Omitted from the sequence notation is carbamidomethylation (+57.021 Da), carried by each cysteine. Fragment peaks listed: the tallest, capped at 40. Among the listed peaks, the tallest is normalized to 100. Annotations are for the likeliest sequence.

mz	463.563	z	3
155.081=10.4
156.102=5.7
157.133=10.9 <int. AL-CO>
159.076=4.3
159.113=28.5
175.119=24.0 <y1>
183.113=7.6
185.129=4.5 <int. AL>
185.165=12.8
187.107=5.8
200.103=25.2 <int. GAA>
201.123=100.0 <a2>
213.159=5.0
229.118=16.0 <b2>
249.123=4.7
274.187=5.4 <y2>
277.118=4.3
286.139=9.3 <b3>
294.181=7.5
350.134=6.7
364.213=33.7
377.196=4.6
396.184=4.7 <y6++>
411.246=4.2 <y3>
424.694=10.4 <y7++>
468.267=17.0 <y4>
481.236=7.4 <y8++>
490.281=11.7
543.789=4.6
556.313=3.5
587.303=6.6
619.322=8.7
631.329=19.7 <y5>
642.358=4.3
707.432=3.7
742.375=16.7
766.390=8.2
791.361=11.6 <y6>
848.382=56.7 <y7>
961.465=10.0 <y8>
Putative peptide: DLGAALGCYGHVR (confidence 99%)
Monoisotopic mass: 1387.6667 Da | Explained intensity: 62% | Bonds covered: 10 of 12 | Protein: tRNA pseudouridine synthase B (truB, Q5LLT4) | Protein positions: 186-198 | Organism: Ruegeria pomeroyi | Stretches of unproven order: D1-L2
Probable second peptide in the scan: SAFELAMR (2+, m/z 462.73): 159.076: b2, 377.196: y3, 490.281: y4, 619.322: y5, 766.390: y6

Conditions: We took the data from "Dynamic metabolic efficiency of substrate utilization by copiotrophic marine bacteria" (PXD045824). Species in the dataset: Alteromonas macleodii and Ruegeria pomeroyi DSS-3. Sample conditions: strain: DSS-3; material: cells; medium: acetate. Peptides were produced with trypsin as the protease. Data were collected on Orbitrap Fusion.